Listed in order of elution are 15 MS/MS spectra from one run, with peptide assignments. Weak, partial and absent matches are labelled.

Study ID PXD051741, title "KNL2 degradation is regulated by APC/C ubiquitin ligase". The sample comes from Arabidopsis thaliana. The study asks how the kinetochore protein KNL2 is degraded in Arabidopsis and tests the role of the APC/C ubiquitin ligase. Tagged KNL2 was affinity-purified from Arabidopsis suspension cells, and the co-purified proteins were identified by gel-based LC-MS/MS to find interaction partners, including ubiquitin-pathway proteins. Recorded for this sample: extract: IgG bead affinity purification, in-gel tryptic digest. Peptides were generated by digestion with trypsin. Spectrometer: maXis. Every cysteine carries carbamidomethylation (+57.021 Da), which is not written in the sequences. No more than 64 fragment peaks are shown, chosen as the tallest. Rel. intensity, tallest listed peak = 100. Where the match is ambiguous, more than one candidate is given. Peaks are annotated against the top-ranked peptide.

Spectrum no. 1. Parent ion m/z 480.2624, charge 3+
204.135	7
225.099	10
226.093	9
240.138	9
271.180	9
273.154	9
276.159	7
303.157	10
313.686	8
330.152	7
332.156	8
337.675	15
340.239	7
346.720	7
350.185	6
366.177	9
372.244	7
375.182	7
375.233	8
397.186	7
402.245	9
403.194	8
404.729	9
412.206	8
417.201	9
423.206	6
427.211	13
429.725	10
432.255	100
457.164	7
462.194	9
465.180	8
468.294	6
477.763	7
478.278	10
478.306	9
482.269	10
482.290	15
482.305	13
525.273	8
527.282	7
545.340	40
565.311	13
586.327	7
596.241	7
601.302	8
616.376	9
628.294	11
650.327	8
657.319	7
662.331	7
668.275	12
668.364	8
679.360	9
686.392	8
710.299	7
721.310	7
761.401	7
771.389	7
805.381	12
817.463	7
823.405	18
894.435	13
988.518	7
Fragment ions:
  375.233 y3
  432.255 y4
  545.340 y5
  616.376 y6
  817.463 y8
  988.518 y10
  565.311 b5
  823.405 b8
  412.206 b8(2+)
  894.435 b9
  271.180 y2-NH3
  303.157 b6-NH3(2+)
  403.194 b8-H2O(2+)
Match: LLSHNGSNAIGSLR
Certainty: 99%

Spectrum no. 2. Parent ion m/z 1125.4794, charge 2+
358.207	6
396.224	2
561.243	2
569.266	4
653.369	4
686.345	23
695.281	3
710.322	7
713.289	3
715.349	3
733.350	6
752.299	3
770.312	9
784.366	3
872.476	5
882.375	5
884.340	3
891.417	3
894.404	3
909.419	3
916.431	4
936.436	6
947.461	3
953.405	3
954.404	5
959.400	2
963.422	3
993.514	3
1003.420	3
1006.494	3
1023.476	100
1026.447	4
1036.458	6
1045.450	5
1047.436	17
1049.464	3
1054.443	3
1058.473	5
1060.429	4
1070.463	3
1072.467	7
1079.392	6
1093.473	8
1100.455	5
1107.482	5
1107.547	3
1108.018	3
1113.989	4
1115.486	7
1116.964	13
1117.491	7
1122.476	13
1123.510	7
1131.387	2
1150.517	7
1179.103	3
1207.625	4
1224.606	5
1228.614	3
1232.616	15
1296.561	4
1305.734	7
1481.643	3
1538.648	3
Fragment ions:
  710.322 y6
  882.375 y8
  953.405 y9
  1100.455 y10
  1296.561 y12
  713.289 b8
  770.312 b9
  954.404 b11
  1150.517 b13
  695.281 b8-H2O
  752.299 b9-H2O
  1116.964 prec-NH3(2+)
Match: YTGGGGGYGPSPVM[+15.9949]AGDNSGYNR
Certainty: 90%

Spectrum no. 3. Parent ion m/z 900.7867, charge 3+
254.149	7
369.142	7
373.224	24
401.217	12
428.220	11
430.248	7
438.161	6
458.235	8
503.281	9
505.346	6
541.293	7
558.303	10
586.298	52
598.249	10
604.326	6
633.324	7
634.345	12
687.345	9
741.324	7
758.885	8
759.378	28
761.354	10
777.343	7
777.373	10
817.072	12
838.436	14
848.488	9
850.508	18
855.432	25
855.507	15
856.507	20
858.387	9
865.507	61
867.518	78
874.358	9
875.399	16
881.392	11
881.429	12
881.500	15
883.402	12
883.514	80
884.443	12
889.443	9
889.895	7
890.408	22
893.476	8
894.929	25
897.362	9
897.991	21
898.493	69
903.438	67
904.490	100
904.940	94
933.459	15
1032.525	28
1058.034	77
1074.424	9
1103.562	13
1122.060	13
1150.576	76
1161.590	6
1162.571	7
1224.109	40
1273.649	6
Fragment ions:
  761.354 y14(2+)
  1058.034 y21(2+)
  1122.060 y23(2+)
  1150.576 y24(2+)
  1224.109 y25(2+)
  1273.649 y26(2+)
  254.149 b3
  401.217 b4
  458.235 b5
  586.298 b7
  373.224 a4
  558.303 a7
Match: GPVFGGAPIAAAAVSAPAQHSNSEHTQK
Certainty: 60%

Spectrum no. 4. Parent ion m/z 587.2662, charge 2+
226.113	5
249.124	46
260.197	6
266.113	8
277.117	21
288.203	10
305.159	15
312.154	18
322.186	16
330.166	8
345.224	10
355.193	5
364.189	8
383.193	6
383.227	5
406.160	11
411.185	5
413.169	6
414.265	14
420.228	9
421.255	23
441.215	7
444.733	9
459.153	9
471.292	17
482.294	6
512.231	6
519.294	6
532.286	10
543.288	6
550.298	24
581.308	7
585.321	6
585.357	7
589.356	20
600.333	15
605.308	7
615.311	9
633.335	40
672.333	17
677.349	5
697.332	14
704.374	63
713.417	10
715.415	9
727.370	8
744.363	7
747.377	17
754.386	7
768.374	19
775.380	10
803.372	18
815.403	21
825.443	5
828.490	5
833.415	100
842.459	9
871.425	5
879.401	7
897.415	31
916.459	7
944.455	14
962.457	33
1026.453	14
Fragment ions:
  322.186 y2
  421.255 y3
  550.298 y4
  697.332 y5
  768.374 y6
  897.415 y7
  1026.453 y8
  277.117 b2
  406.160 b3
  305.159 y2-NH3
  532.286 y4-H2O
  633.335 y5-CH4SO
  704.374 y6-CH4SO
  833.415 y7-CH4SO
  879.401 y7-H2O
  962.457 y8-CH4SO
  249.124 a2
Match: FEEAM[+15.9949]EVFR
Certainty: 99%

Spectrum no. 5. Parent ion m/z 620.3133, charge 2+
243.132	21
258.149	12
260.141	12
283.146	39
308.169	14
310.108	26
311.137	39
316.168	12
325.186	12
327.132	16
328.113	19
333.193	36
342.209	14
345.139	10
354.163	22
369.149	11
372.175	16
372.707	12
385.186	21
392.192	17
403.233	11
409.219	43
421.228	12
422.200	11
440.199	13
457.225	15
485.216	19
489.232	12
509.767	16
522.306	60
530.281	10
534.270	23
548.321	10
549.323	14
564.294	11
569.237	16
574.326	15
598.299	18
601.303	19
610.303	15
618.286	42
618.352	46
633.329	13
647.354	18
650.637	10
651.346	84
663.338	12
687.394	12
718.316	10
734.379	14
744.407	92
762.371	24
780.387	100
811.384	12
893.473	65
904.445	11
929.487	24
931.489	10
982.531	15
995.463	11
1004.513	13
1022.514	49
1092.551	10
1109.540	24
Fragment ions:
  534.270 y4
  647.354 y5
  744.407 y6
  372.707 y6(2+)
  929.487 y8
  1092.551 y9
  311.137 b2
  283.146 a2
Match: FYGQPLNCLK
Certainty: 99%
Further peaks fit a co-eluting peptide: QSELEEIYAR [z=2] - b3 345.139, y3 409.219, y4 522.306, y5 651.346, y6 780.387, y7 893.473, y8 1022.514, y9 1109.540

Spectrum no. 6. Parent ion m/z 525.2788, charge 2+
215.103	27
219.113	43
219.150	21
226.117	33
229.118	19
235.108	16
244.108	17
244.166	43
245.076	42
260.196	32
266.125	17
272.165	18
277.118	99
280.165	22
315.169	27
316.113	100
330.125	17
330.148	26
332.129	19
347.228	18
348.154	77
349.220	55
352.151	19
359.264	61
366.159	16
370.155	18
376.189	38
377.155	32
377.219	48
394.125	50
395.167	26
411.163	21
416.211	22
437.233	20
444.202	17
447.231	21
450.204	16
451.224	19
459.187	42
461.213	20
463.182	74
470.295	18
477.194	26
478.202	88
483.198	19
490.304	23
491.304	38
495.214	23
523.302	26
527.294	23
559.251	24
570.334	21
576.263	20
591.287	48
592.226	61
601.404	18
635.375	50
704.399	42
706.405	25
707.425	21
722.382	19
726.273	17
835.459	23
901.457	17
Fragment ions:
  260.196 y2
  359.264 y3
  635.375 y5
  706.405 y6
  835.459 y7
  215.103 b2
  470.295 y4-H2O
Match: VDEAFEVLK
Certainty: 90%

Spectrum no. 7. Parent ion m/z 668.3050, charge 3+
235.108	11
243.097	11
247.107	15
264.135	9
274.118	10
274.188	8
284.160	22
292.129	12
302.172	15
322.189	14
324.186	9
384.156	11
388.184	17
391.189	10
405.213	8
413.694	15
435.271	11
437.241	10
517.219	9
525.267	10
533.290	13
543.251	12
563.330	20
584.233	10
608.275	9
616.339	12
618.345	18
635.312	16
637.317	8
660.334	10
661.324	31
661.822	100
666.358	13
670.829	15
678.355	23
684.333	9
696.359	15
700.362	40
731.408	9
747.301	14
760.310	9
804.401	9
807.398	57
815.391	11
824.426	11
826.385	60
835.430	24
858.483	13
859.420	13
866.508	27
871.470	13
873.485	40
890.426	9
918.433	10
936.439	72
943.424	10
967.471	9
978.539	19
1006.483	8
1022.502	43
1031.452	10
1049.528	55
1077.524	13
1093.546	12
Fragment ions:
  543.251 y5
  826.385 y7
  413.694 y7(2+)
  1022.502 y9
  1093.546 y10
  235.108 b2
  584.233 b5
  747.301 b6
  388.184 y4-H2O
Match: YAYEGYYAPVPWHDGSK
Certainty: 90%

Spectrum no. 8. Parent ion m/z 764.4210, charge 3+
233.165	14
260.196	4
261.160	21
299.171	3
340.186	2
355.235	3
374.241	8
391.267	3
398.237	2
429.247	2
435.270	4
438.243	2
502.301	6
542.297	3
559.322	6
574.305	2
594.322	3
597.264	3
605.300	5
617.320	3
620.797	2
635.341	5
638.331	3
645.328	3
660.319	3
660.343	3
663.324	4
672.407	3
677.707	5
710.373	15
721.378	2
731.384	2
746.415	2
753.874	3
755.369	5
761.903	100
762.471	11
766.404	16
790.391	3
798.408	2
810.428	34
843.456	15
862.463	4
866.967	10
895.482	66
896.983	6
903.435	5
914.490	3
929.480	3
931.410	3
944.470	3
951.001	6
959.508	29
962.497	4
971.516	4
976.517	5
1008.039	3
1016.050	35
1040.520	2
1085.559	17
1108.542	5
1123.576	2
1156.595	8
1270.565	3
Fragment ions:
  710.373 y12(2+)
  810.428 y14(2+)
  866.967 y15(2+)
  895.482 y16(2+)
  959.508 y17(2+)
  1016.050 y18(2+)
  677.707 y18(3+)
  261.160 b2
  374.241 b3
  502.301 b4
  559.322 b5
  672.407 b6
  951.001 y17-NH3(2+)
  542.297 b5-NH3
  233.165 a2
  299.171 int LQG
  340.186 int LPE
  355.235 int ILQ
Match: FILQGISLPEEDRLPASLHR
Certainty: 90%
Further peaks fit a co-eluting peptide: FLIAGGGAPEIELSR [z=2] - y7 843.456, y8 914.490, y9 971.516, y11 1085.559, y12 1156.595

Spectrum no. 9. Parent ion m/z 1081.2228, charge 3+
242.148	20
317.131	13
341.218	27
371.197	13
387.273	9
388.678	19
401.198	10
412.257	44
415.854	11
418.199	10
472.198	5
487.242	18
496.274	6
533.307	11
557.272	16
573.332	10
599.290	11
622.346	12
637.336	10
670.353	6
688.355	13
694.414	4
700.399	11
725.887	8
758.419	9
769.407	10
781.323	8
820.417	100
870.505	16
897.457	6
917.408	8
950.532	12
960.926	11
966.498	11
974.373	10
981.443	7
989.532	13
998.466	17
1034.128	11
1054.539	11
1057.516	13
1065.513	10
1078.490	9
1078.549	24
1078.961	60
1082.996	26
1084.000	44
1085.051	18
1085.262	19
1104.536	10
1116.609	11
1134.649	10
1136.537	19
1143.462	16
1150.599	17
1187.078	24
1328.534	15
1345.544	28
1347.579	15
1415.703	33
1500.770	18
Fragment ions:
  700.399 y6
  870.505 y8
  1415.703 y24(2+)
  1500.770 y26(2+)
  242.148 b2
  341.218 b3
  412.257 b4
Match: LQVAPYNTFYSHLEEHITEVGIQPTINK
Certainty: 60%

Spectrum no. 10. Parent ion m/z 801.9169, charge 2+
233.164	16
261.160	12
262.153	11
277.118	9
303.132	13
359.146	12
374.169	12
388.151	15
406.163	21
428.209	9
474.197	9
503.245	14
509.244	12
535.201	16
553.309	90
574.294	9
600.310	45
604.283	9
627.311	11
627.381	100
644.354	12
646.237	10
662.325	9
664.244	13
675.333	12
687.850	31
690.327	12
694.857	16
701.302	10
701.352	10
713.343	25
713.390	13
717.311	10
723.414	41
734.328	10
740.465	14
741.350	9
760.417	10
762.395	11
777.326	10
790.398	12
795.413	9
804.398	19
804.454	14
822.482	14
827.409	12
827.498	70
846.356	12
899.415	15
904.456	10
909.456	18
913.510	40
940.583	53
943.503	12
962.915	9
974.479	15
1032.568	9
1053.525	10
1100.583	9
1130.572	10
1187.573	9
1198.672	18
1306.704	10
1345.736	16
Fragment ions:
  600.310 y5
  713.390 y6
  913.510 y8
  261.160 b2
  690.327 b5
  1100.583 b9
  233.164 a2
  662.325 a5
Match: LFDQWLSLPEAQR
Certainty: 90%

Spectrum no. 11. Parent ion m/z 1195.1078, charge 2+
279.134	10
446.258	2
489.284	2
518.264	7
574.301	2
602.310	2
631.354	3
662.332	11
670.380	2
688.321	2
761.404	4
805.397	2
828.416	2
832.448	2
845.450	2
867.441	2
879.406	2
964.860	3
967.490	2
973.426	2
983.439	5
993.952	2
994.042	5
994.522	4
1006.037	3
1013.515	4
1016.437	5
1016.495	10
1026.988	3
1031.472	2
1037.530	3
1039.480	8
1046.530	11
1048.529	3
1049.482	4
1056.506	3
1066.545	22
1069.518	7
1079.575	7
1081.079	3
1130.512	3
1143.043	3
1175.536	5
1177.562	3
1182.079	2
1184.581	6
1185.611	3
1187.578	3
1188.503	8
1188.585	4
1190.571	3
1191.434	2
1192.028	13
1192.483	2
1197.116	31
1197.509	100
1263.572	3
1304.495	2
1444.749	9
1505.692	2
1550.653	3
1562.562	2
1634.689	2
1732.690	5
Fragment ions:
  518.264 y4
  631.354 y5
  1263.572 y11
  1505.692 y13
  670.380 b7
Match: LGISAEVITELTDCNAALSQQR
Certainty: 60%

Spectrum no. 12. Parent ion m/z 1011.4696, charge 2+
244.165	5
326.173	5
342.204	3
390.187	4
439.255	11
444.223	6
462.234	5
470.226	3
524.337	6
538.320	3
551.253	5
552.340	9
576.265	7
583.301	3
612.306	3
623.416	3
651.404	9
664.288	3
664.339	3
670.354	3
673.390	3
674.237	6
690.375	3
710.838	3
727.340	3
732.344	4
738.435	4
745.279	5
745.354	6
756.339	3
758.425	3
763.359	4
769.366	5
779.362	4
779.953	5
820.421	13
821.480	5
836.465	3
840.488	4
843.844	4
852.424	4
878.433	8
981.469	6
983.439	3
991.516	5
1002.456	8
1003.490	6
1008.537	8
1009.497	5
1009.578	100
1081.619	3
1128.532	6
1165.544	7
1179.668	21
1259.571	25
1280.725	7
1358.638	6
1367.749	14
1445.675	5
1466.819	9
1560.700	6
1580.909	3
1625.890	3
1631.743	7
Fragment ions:
  852.424 y7
  981.469 y8
  1128.532 y9
  1259.571 y10
  1358.638 y11
  1445.675 y12
  1560.700 y13
  1631.743 y14
  462.234 b5
  664.288 b7
  763.359 b8
  444.223 b5-H2O
  745.354 b8-H2O
  1002.456 prec-H2O(2+)
Match: AAFTADSVMFEYLEGGWK
Certainty: 90%

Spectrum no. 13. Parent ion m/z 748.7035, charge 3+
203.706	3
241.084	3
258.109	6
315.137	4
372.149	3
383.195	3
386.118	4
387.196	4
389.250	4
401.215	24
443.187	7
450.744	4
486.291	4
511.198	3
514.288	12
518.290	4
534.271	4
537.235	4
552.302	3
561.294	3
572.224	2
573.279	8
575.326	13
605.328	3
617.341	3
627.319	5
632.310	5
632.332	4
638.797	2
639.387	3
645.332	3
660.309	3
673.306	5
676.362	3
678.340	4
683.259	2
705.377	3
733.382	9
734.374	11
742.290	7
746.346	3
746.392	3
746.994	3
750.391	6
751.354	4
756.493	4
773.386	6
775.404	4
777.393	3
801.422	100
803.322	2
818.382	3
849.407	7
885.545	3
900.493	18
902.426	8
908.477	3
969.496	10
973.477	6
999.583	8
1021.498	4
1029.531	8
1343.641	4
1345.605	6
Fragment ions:
  389.250 y3
  575.326 y4
  801.422 y6
  401.215 y6(2+)
  900.493 y7
  450.744 y7(2+)
  1029.531 y8
  514.288 b5
  645.332 b6
  773.386 b7
  902.426 b8
  973.477 b9
  383.195 b4-H2O
  627.319 b6-H2O
  486.291 a5
  258.109 int QE
  372.149 int NQE
  443.187 int QEAN
Match: SLAELMQEANQEVPEWLTR
Certainty: 99%

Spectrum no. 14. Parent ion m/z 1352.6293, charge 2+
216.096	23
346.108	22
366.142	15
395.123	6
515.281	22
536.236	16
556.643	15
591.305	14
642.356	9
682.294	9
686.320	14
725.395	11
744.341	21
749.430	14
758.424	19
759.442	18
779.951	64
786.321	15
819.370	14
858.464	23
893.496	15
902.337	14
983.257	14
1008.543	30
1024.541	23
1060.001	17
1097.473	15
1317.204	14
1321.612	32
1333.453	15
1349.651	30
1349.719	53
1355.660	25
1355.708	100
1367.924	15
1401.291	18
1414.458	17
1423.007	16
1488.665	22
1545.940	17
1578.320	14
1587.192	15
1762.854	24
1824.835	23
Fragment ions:
  1024.541 y8
  536.236 b5
  786.321 b7
  1097.473 b10
Match: DTYGVYSDPVDPEELPDYFEIIK
Certainty: 60%

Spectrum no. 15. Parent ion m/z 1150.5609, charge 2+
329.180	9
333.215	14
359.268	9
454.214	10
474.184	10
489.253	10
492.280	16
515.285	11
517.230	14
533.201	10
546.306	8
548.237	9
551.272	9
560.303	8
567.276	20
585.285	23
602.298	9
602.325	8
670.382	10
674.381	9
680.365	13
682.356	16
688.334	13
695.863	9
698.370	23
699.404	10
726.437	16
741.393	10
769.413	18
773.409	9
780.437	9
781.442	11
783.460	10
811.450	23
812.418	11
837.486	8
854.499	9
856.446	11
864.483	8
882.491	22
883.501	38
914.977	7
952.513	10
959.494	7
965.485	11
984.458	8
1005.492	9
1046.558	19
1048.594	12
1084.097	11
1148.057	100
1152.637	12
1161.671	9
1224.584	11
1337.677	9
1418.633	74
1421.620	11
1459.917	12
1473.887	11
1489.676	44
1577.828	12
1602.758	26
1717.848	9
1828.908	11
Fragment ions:
  333.215 y3
  567.276 y5
  1418.633 y11
  1489.676 y12
  1602.758 y13
  1828.908 y15
  914.977 y15(2+)
  585.285 b6
  698.370 b7
  811.450 b8
  882.491 b9
  680.365 b7-H2O
  864.483 b9-H2O
  783.460 a8
  854.499 a9
Match: EGEGVLLLAPWEEYFM[+15.9949]SSVK
Certainty: 90%